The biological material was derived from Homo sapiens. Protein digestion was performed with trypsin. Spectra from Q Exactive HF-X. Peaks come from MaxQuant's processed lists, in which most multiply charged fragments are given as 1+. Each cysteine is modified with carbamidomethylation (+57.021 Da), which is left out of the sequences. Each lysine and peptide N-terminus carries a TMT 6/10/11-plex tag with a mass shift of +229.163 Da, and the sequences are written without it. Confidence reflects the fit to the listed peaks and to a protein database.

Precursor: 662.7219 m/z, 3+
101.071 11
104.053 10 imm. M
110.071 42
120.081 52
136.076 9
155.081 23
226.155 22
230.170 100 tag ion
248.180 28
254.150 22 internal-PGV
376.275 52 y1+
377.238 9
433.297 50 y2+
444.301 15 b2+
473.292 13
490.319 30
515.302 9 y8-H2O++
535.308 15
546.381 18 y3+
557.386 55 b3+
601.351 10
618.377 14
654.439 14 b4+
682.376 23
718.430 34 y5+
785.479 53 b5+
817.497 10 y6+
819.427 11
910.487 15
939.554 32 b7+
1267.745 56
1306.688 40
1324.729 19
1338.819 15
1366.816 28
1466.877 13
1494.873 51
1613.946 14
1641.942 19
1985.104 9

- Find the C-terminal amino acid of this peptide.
  K (lysine).

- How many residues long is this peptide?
  A total of 15 residues.

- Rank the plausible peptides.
  TLLPMPGVMVGDIGK (confidence 0.99)